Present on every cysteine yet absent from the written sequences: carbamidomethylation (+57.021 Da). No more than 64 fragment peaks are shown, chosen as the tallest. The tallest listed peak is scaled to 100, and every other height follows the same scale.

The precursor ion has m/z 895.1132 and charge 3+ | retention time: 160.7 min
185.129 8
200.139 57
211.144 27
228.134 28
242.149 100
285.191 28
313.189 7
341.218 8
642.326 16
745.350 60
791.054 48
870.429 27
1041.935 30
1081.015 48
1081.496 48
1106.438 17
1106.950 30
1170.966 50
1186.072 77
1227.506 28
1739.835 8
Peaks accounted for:
mz,ion
745.350,y6
1739.835,y16
870.429,y16(2+)
1081.015,y19(2+) +YEE
1186.072,y21(2+) +PL
185.129,b2 +LA
242.149,b3 +G
313.189,b4 +A
200.139,y2-H2O
285.191,a4
211.144,int(PL)
Suggested sequence: LAGAPLYEEPNAVAIEKGDPEWDAK
Estimated confidence: probable, 90%
Other possibilities: none
Modified residues: none; Formula: C121H183N29O40; Calculated mass: 2682.3177 Da; Mass error: +0.0 ppm; Bonds covered: 6 of 24; Protein match: Amino acid ABC transporter, periplasmic amino acid-binding protein (PP_0657, Q88Q41); Position in protein: 223-247

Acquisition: Taxonomy: Pseudomonas putida KT2440. The sample: strain: PaW85 (KT2440 isogenic); material: whole cells; genotype: truA deletion; medium: M9 glucose + casamino acids; time: mid-log phase. The protease used was trypsin. Instrument: LTQ Orbitrap XL.